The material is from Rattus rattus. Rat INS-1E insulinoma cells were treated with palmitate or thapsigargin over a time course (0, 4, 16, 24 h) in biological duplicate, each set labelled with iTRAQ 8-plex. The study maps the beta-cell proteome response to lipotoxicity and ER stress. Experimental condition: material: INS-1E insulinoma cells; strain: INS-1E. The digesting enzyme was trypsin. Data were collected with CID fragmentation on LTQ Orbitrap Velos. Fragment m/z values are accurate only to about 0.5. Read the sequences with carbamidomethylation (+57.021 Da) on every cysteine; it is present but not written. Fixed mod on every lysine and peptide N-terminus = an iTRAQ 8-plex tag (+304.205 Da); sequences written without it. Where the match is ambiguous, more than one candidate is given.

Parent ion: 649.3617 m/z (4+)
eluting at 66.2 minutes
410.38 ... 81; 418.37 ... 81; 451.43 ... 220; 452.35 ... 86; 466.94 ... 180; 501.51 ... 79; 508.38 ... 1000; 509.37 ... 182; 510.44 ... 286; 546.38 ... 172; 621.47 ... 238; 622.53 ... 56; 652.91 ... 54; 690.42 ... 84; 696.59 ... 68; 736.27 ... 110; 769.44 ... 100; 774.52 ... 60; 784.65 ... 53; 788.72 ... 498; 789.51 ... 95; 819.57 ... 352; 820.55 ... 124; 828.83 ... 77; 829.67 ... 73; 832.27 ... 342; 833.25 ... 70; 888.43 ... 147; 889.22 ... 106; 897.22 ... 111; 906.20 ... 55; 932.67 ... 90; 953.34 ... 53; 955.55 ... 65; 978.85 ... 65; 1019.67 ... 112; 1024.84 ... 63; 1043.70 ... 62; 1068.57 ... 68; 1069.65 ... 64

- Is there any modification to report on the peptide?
  None.

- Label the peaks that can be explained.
  y_1: 451.43
y_2: 508.38
y_3: 621.47
y_4: 784.65
y_11^2+: 788.72
y_12^2+: 832.27
y_13^2+: 888.43
y_14^2+: 953.34
b_1: 418.37
b_2: 546.38
b_4: 690.42
b_5: 819.57
b_5^2+: 410.38
b_6: 932.67
b_6^2+: 466.94
b_7: 1019.67
b_7^2+: 510.44
b_14^2+: 906.20
b_14-H2O^2+: 897.22
y_1 13C: 452.35
y_2 13C: 509.37
y_3 13C: 622.53
b_5 13C: 820.55

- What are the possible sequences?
  LQSGELSPEAVFFTYLGK
Conf.: very high

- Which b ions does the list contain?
  b1, b2, b4, b5, b6, b7 and b14.

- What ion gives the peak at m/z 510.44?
  m/z 510.44 is due to b_7^2+, that is, the first 7 residues (LQSGELS), charge 2+.

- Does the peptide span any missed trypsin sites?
  No missed cleavages.